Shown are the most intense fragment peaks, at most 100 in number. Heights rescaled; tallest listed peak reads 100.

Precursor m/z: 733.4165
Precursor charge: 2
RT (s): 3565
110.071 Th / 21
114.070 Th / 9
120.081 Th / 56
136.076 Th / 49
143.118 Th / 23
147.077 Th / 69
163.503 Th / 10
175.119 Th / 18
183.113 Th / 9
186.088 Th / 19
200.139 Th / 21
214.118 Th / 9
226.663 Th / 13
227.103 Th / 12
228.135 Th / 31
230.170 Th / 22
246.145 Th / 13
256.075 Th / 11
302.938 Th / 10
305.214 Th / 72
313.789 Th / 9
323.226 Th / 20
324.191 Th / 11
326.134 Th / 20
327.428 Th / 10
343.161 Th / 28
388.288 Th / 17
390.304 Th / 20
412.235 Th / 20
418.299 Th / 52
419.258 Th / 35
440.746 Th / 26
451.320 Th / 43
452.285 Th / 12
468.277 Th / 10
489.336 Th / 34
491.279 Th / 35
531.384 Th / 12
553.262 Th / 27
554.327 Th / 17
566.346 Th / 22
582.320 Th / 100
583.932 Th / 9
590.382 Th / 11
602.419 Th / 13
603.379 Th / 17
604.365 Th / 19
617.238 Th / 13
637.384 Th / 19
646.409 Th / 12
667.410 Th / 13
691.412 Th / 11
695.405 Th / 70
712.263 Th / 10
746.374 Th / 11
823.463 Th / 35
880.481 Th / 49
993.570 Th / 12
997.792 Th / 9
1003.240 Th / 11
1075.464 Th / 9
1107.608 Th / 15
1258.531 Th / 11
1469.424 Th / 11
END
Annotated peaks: 582.320 is b2 | 305.214 is whole tag | 695.405 is b3 | 147.077 is y1 | 136.076 is immonium Y | 880.481 is b5 | 823.463 is b4 | 419.258 is b1 | 228.135 is y2-H2O | 554.327 is a2 | 1107.608 is b7 | 246.145 is y2 | 667.410 is a3 | 993.570 is b6
Sequence: (+304.21)-NYIQGINLVQ (confidence 99%)
Cleavages seen: 9 of 9
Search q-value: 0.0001
Protein: Large ribosomal subunit protein bL12m (MRPL12, P52815)
Residues: 151-160
Organism: Homo sapiens

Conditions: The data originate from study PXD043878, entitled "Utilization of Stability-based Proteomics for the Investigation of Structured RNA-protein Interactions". In terms of species, the sample is from Homo sapiens. Digest: trypsin. Note that the data were acquired on Orbitrap Exploris 480 with HCD fragmentation.